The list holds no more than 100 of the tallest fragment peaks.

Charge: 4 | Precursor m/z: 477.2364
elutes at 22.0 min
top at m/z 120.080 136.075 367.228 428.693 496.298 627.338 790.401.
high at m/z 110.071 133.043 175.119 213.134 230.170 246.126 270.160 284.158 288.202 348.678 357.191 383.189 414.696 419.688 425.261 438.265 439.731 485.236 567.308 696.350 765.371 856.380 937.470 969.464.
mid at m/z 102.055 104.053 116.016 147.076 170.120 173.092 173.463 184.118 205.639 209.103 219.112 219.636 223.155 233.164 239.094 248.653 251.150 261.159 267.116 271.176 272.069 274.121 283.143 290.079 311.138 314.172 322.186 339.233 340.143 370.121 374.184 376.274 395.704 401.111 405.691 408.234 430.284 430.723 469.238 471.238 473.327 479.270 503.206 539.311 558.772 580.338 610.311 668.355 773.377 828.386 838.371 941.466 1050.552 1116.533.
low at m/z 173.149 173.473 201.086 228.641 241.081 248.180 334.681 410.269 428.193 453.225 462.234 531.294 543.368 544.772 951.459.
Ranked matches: {"[TMT6plex]-HAEEC[Carbamidomethyl]LFYMAHIR": "confident"}
Modified residues: a TMT 6/10/11-plex tag on the N-terminus and carbamidomethylation on C5
Formula: C82[13C]4H129N22[15N]O22S2
Theoretical neutral mass: 1904.9228 Da
Share of listed intensity explained: 82%
Source protein: Squalene synthase (CTHT_0047830, G0SAU6)
Taxon: Chaetomium thermophilum
Marked peaks:
* 102.06 = Imm-E
* 104.05 = Imm-M
* 110.07 = Imm-H
* 120.08 = Imm-F
* 133.04 = Imm-C(cam)
* 136.08 = Imm-Y
* 173.09 = internal AE-28
* 175.12 = y1
* 184.12 = b1^2+
* 201.09 = internal AE
* 209.10 = internal AH
* 213.13 = y3^2+
* 219.64 = b2^2+
* 223.16 = internal HI-28
* 230.17 = tag ion
* 233.16 = internal LF-28
* 246.13 = internal C[Carbamidomethyl]L-28
* 248.65 = y4^2+
* 251.15 = internal HI
* 261.16 = internal LF
* 271.18 = y2-17
* 272.07 = internal EC[Carbamidomethyl]-18
* 274.12 = internal C[Carbamidomethyl]L
* 283.14 = internal FY-28
* 284.16 = b3^2+
* 288.20 = y2
* 290.08 = internal EC[Carbamidomethyl]
* 311.14 = internal FY
* 314.17 = y5^2+
* 322.19 = internal AHI
* 339.23 = a1
* 340.14 = internal MAH
* 348.68 = b4^2+
* 367.23 = b1
* 395.70 = y6^2+
* 408.23 = y3-17
* 410.27 = a2
* 419.69 = b5-18^2+
* 425.26 = y3
* 428.69 = b5^2+
* 438.27 = b2
* 453.23 = internal MAHI
* 469.24 = y7^2+
* 479.27 = y4-17
* 485.24 = b6^2+
* 496.30 = y4
* 503.21 = internal YMAH
* 539.31 = a3
* 558.77 = b7^2+
* 567.31 = b3
* 610.31 = y5-17
* 627.34 = y5
* 668.36 = a4
* 696.35 = b4
* 773.38 = y6-17
* 790.40 = y6
* 828.39 = a5
* 838.37 = b5-18
* 856.38 = b5
* 937.47 = y7
* 941.47 = a6
* 951.46 = b6-18
* 969.46 = b6
* 1050.55 = y8
* 1116.53 = b7

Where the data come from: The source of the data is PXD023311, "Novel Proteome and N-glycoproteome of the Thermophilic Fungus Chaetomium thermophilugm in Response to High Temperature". The biological source of the sample is Thermochaetoides thermophila. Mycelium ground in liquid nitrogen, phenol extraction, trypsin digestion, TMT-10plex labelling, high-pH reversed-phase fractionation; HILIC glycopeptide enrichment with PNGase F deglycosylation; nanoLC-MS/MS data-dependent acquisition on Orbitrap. The digest was prepared with trypsin. For these measurements the instrument was Q Exactive Plus and fragmentation was done by HCD.